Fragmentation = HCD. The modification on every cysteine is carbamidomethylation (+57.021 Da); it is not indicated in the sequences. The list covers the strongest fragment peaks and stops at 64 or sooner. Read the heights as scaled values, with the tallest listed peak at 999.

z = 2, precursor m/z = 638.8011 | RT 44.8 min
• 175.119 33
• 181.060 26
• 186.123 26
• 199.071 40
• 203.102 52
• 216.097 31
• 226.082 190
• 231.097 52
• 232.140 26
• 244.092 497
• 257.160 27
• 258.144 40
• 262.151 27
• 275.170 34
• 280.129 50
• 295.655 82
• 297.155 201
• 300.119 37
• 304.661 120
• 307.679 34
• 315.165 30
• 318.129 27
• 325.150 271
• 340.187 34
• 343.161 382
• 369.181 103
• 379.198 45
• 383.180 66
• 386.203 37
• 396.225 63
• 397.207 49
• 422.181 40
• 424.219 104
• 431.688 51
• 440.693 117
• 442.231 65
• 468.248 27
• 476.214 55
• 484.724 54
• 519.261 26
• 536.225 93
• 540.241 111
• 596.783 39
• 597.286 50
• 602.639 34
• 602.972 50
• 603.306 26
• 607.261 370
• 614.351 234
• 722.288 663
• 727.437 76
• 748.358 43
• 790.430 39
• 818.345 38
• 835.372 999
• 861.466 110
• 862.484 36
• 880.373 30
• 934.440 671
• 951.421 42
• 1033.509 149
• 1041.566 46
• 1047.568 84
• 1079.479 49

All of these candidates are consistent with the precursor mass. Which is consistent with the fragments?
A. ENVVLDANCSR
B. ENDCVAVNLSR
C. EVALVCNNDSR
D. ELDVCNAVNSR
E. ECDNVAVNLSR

A, sequence ENVVLDANCSR.

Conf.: 0.99
Identified fragments: 175.12 [y(1)] | 216.10 [a(2)] | 226.08 [b(2)-18] | 244.09 [b(2)] | 262.15 [y(2)] | 315.17 [a(3)] | 325.15 [b(3)-18] | 343.16 [b(3)] | 422.18 [y(3)] | 424.22 [b(4)-18] | 442.23 [b(4)] | 536.23 [y(4)] | 607.26 [y(5)] | 722.29 [y(6)] | 818.35 [y(7)-17] | 835.37 [y(7)] | 934.44 [y(8)] | 1033.51 [y(9)]